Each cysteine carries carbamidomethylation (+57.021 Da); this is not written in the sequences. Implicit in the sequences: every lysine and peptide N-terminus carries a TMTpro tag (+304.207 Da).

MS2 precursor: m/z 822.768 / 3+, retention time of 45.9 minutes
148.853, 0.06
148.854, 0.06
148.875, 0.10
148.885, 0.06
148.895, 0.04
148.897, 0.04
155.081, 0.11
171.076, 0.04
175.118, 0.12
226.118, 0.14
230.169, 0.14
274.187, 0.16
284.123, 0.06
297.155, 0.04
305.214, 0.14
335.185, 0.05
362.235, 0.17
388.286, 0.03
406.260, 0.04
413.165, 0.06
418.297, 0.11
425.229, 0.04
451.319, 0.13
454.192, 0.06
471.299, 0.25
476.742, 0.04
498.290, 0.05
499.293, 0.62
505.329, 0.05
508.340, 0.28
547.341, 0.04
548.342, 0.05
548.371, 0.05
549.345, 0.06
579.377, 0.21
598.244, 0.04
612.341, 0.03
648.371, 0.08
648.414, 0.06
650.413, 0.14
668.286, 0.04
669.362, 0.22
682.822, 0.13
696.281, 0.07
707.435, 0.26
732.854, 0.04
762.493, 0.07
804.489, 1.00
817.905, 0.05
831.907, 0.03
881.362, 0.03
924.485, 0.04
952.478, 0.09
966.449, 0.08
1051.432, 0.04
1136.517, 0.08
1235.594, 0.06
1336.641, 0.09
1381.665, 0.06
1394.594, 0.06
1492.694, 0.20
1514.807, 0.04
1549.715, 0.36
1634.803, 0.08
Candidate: GHP(ox)GP(ox)P(ox)GP(ox)P(ox)GEQGLPGAAGK
Certainty: likely
Ion assignments:
148.853, 0.06 = n/a
148.854, 0.06 = n/a
148.875, 0.10 = n/a
148.885, 0.06 = n/a
148.895, 0.04 = n/a
148.897, 0.04 = n/a
155.081, 0.11 = internal PG
171.076, 0.04 = internal P(ox)G
175.118, 0.12 = n/a
226.118, 0.14 = internal PGA
230.169, 0.14 = n/a
274.187, 0.16 = n/a
284.123, 0.06 = internal P(ox)GP(ox)
297.155, 0.04 = internal PGAA
305.214, 0.14 = tag ion
335.185, 0.05 = b4++
362.235, 0.17 = b1
388.286, 0.03 = n/a
406.260, 0.04 = n/a
413.165, 0.06 = internal P(ox)P(ox)GE
418.297, 0.11 = n/a
425.229, 0.04 = n/a
451.319, 0.13 = y1
454.192, 0.06 = internal P(ox)GP(ox)P(ox)G
471.299, 0.25 = a2
476.742, 0.04 = b7++
498.290, 0.05 = n/a
499.293, 0.62 = b2
505.329, 0.05 = n/a
508.340, 0.28 = y2
547.341, 0.04 = n/a
548.342, 0.05 = n/a
548.371, 0.05 = n/a
549.345, 0.06 = n/a
579.377, 0.21 = y3
598.244, 0.04 = internal P(ox)P(ox)GEQG
612.341, 0.03 = b3
648.371, 0.08 = n/a
648.414, 0.06 = n/a
650.413, 0.14 = y4
668.286, 0.04 = n/a
669.362, 0.22 = b4
682.822, 0.13 = b11++
696.281, 0.07 = n/a
707.435, 0.26 = y5
732.854, 0.04 = n/a
762.493, 0.07 = n/a
804.489, 1.00 = y6
817.905, 0.05 = n/a
831.907, 0.03 = b14++
881.362, 0.03 = n/a
924.485, 0.04 = a7
952.478, 0.09 = b7
966.449, 0.08 = n/a
1051.432, 0.04 = n/a
1136.517, 0.08 = n/a
1235.594, 0.06 = b10
1336.641, 0.09 = n/a
1381.665, 0.06 = n/a
1394.594, 0.06 = n/a
1492.694, 0.20 = b12
1514.807, 0.04 = y13
1549.715, 0.36 = b13
1634.803, 0.08 = n/a

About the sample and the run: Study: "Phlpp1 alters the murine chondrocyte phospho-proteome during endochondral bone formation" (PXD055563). The sample analysed here came from Mus musculus. Proteolysis was carried out with trypsin. Note that the instrument was Orbitrap Fusion Lumos.